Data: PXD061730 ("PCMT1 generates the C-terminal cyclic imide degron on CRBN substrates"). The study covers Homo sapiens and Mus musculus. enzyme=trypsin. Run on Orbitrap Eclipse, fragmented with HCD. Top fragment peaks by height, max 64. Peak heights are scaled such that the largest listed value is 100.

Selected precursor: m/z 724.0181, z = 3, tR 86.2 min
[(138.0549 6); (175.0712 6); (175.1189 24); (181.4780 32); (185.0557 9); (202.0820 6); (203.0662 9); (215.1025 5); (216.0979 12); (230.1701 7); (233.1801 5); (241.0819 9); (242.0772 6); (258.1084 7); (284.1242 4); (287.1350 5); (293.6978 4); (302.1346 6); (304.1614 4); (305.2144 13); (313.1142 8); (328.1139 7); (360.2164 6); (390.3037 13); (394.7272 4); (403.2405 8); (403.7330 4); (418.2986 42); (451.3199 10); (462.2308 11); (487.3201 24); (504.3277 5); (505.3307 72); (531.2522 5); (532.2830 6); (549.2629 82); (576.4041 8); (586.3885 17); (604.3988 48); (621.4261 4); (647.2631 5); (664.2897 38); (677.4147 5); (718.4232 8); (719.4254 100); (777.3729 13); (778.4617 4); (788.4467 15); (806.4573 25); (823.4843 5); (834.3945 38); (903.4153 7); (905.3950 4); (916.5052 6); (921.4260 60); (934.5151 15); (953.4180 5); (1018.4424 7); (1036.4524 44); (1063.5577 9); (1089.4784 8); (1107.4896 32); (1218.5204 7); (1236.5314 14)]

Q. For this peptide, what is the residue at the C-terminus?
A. R = arginine.

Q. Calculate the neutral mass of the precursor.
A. (m/z − 1.00728) × 3 = 2169.032 Da.

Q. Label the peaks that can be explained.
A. 175.1189 [y1] | 304.1614 [y2] | 462.2308 [y4] | 549.2629 [y5] | 664.2897 [y6] | 777.3729 [y7] | 834.3945 [y8] | 921.4260 [y9] | 1036.4524 [y10] | 1107.4896 [y11] | 1236.5314 [y12] | 418.2986 [b1] | 505.3307 [b2] | 604.3988 [b3] | 719.4254 [b4] | 806.4573 [b5] | 934.5151 [b6] | 1063.5577 [b7] | 287.1350 [y2-NH3] | 531.2522 [y5-H2O] | 647.2631 [y6-NH3] | 903.4153 [y9-H2O] | 1018.4424 [y10-H2O] | 1089.4784 [y11-H2O] | 1218.5204 [y12-H2O] | 487.3201 [b2-H2O] | 586.3885 [b3-H2O] | 788.4467 [b5-H2O] | 916.5052 [b6-H2O] | 390.3037 [a1] | 576.4041 [a3] | 778.4617 [a5] | 175.0712 [internal DS-CO] | 185.0557 [internal DS-H2O] | 203.0662 [internal DS] | 215.1025 [internal VD] | 216.0979 [internal SQ] | 258.1084 [internal QE] | 284.1242 [internal SVD-H2O] | 302.1346 [internal SVD] | 305.2144 [whole tag]

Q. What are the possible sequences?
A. (tmtpro)-LSVDSQEADSGLDSGTER - very strong, 99%

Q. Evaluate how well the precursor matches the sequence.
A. We calculate m/z 724.0192, so the error is -1.5 ppm.